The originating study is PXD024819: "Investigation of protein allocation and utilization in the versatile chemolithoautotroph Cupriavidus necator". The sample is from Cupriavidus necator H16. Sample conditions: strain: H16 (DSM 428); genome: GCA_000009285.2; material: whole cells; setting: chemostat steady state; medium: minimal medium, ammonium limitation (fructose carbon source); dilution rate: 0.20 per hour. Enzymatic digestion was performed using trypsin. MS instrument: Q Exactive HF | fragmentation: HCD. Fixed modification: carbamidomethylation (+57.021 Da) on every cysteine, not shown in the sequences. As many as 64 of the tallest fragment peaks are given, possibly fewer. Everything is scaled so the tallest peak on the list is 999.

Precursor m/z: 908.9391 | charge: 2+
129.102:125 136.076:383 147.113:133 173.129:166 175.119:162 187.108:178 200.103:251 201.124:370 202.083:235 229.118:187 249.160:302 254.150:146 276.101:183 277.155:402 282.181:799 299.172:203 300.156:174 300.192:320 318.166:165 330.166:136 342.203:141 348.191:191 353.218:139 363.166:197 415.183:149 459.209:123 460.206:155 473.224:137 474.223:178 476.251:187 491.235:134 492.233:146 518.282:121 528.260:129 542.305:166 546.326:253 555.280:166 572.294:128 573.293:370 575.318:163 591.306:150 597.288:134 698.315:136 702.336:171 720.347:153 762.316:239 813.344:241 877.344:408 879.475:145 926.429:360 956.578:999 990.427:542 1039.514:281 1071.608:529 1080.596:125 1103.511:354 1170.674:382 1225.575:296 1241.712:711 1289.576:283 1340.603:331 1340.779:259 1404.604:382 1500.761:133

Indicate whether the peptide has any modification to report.
Yes, the peptide carries oxidation on M12 and oxidation on M14.

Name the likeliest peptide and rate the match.
- VSLLDGEIIDSM(ox)FM(ox)SK	secure

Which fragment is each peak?
129.102: y1-H2O; 147.113: y1; 187.108: b2; 282.181: b3-H2O; 300.156: internal-GEI; 300.192: b3; 342.203: internal-LLD; 363.166: y3-H2O; 415.183: internal-LDGE; 698.315: y6-CH4SO; 762.316: y6; 813.344: y7-CH4SO; 877.344: y7; 926.429: y8-CH4SO; 990.427: y8; 1039.514: y9-CH4SO; 1103.511: y9; 1225.575: y11-CH4SO; 1289.576: y11; 1340.603: y12-CH4SO; 1404.604: y12
Probable co-eluting peptide: LYAQVAVDPSLIGGVSVK [z=2] - 277.155: b2; 348.191: b3; 476.251: b4; 546.326: y6; 575.318: b5; 956.578: y10; 1071.608: y11; 1170.674: y12; 1241.712: y13; 1340.779: y14